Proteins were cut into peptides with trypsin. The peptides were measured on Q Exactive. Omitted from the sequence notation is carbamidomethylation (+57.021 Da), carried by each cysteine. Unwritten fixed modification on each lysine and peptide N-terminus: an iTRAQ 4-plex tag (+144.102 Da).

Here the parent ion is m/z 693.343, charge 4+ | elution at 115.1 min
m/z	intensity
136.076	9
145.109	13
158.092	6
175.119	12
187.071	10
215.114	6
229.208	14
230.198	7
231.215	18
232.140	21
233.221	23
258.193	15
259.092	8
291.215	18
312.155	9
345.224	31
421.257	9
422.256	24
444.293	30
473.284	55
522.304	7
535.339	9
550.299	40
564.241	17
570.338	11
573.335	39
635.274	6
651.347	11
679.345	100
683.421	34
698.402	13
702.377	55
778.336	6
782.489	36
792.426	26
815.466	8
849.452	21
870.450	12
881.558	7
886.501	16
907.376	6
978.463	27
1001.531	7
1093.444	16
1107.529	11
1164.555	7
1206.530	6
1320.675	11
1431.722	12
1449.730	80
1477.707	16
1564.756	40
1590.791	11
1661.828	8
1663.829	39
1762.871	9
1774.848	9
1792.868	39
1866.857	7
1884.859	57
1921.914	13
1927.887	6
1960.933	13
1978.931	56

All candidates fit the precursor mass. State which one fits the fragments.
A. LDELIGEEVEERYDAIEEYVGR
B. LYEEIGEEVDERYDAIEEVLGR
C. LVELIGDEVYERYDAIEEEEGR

LYEEIGEEVDERYDAIEEVLGR, choice B.

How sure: 0.99
Labelled peaks:
- Imm-Y, 136.076
- whole tag, 145.109
- y(1)-NH3+, 158.092
- y(1)+, 175.119
- internal-GE, 187.071
- y(2)-NH3+, 215.114
- a(1)+, 230.198
- y(2)+, 232.140
- b(1)+, 258.193
- internal-EE, 259.092
- y(3)+, 345.224
- b(2)+, 421.257
- y(4)+, 444.293
- a(3)+, 522.304
- b(3)+, 550.299
- internal-DERY, 564.241
- y(5)+, 573.335
- a(4)+, 651.347
- b(4)+, 679.345
- y(6)+, 702.377
- b(5)+, 792.426
- y(7)+, 815.466
- b(6)+, 849.452
- y(8)+, 886.501
- y(9)+, 1001.531
- b(8)+, 1107.529
- y(12)-H2O+, 1431.722
- y(12)+, 1449.730
- y(13)+, 1564.756
- y(14)+, 1663.829
- y(15)-H2O+, 1774.848
- y(15)+, 1792.868
- b(14)-H2O+, 1866.857
- b(14)+, 1884.859
- y(16)+, 1921.914
- y(17)-H2O+, 1960.933
- y(17)+, 1978.931